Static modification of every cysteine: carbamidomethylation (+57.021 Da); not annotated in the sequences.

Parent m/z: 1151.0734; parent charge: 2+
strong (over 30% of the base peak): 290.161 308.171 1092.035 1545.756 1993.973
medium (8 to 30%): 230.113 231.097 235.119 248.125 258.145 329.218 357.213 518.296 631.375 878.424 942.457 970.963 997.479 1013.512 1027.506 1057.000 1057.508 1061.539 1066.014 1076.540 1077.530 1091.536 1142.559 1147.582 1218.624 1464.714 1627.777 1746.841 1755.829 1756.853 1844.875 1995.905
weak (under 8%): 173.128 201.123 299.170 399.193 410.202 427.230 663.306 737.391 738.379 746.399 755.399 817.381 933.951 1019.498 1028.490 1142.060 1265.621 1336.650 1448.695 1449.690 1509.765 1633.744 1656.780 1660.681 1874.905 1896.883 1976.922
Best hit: AVHPEEELRGFAQYQQGIQT
Certainty: very strong, 99%
Modified residues: none
Chemical formula: C101H153N29O33
Calculated mass: 2300.1186 Da
Mass error: +5.9 ppm
Share of listed intensity explained: 67%
Bond coverage: 15 of 19
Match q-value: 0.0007
Measured neutral mass: 2300.132 Da
Cleavage: one end was not made by the enzyme
Fragment matches:
| m/z | ion |
|---|---|
| 308.171 | b3 |
| 1993.973 | y17 |
| 290.161 | b3-H2O |
| 1092.035 | b19²⁺ iso1 |
| 1027.506 | b18²⁺ |
| 970.963 | b17²⁺ |
| 1091.536 | b19²⁺ |
| 942.457 | b16²⁺ |
| 1142.559 | prec-NH3²⁺ |
| 1066.014 | y18²⁺ |
| 1057.508 | y18-NH3²⁺ |
| 235.119 | internal-HP |
| 878.424 | b15²⁺ |
| 1755.829 | b15 |
| 248.125 | y2 |
| 1464.714 | b13 |
| 997.479 | y17²⁺ |
| 230.113 | y2-H2O |
| 1061.539 | b9 |
| 1627.777 | b14 |
| 1057.000 | y18-H2O²⁺ |
| 231.097 | y2-NH3 |
| 1265.621 | b11 |
| 299.170 | internal-QGI |
| 755.399 | y13²⁺ |
| 1019.498 | y9-NH3 |
| 746.399 | y13-H2O²⁺ |
| 1336.650 | b12 |
| 1976.922 | y17-NH3 |
| 663.306 | b6 |
| 1896.883 | y16 |
| 427.230 | internal-QQGI |
| 1142.060 | prec-H2O²⁺ |
| 933.951 | b16-NH3²⁺ |
| 1509.765 | y13 |

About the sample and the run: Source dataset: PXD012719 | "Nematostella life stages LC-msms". Taxon: Nematostella vectensis. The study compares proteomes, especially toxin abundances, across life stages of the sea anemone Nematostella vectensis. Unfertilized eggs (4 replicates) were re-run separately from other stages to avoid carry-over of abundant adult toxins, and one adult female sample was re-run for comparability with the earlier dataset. Enzyme used for proteolysis: trypsin. The fragmentation method was HCD, and the measurements were made on Q Exactive.